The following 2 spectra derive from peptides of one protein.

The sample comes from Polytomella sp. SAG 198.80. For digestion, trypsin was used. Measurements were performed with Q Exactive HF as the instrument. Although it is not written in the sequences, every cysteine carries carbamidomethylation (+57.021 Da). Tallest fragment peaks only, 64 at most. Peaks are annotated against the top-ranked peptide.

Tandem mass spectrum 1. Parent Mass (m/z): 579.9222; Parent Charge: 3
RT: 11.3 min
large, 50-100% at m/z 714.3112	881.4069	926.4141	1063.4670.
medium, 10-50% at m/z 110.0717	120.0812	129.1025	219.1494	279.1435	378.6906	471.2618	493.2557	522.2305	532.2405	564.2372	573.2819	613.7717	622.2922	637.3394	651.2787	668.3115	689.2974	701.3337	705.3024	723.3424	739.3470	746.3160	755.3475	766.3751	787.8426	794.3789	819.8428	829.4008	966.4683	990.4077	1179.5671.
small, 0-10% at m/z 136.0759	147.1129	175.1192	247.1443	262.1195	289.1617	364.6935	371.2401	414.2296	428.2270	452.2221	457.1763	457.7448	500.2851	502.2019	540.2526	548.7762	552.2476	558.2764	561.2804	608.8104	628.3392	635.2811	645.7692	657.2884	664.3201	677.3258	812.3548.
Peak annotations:
m/z 175.1192: y1 +R
m/z 701.3337: y5
m/z 990.4077: y7 +CE
m/z 564.2372: y8++ +H
m/z 645.7692: y9++ +Y
m/z 689.2974: y10++ +S
m/z 746.3160: y11++ +N
m/z 819.8428: y12++ +F
m/z 247.1443: b2 +VF
m/z 371.2401: y3-CH4SO
m/z 500.2851: y4-CH4SO
m/z 637.3394: y5-CH4SO
m/z 926.4141: y7-CH4SO
m/z 1063.4670: y8-CH4SO
m/z 532.2405: y8-CH4SO++
m/z 613.7717: y9-CH4SO++
m/z 657.2884: y10-CH4SO++
m/z 714.3112: y11-CH4SO++
m/z 787.8426: y12-CH4SO++
m/z 219.1494: a2
m/z 110.0717: imm H
m/z 120.0812: imm F
m/z 136.0759: imm Y
Likeliest peptide: VFNSYHCEHEM[Oxidation]LR (99%)
Probably mixed in: RREDGAAVSATEGFNR, charge 3, m/z 579.29; its peaks: y2 289.1617, y5 622.2922, y6 723.3424, y7 794.3789, y8 881.4069, y12 1179.5671

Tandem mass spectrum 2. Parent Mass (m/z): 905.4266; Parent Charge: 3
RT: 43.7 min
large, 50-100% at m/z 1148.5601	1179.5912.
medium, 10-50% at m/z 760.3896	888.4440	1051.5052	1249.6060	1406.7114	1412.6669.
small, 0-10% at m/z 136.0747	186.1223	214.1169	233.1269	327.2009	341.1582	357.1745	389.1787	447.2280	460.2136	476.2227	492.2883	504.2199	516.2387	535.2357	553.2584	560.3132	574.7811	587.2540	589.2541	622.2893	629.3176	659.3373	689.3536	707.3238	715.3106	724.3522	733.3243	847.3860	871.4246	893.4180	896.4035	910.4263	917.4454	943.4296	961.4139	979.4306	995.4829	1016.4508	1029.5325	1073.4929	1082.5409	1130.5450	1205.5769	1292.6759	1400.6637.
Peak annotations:
m/z 447.2280: y4
m/z 560.3132: y5 +I
m/z 689.3536: y6 +E
m/z 760.3896: y7 +A
m/z 888.4440: y8 +Q
m/z 1051.5052: y9 +Y
m/z 1148.5601: y10 +P
m/z 574.7811: y10++
m/z 1249.6060: y11 +T
m/z 1412.6669: y12 +Y
m/z 214.1169: b2 +NV
m/z 327.2009: b3 +L
m/z 724.3522: b7
m/z 910.4263: b8 +W
m/z 1073.4929: b9 +Y
m/z 871.4246: y8-NH3
m/z 1130.5450: y10-H2O
m/z 553.2584: b5-NH3
m/z 707.3238: b7-NH3
m/z 893.4180: b8-NH3
m/z 186.1223: a2
m/z 341.1582: int. PGW
m/z 357.1745: int. LEN
m/z 389.1787: int. PYQ
m/z 460.2136: int. PYQA
m/z 504.2199: int. PGWY
m/z 589.2541: int. PYQAE
m/z 733.3243: int. PGWYTQ
m/z 136.0747: imm Y
Likeliest peptide: NVLENPGWYTQYTPYQAEISQGR (99%)

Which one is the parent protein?
Glycine cleavage system P-protein N-terminal domain-containing protein (PPAR00522_LOCUS19934, A0A7S0VS26, Polytomella parva).

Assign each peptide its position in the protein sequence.
NVLENPGWYTQYTPYQAEISQGR (195-217), VFNSYHCEHEMLR (612-624).

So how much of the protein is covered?
Coverage 5% (36/732 residues).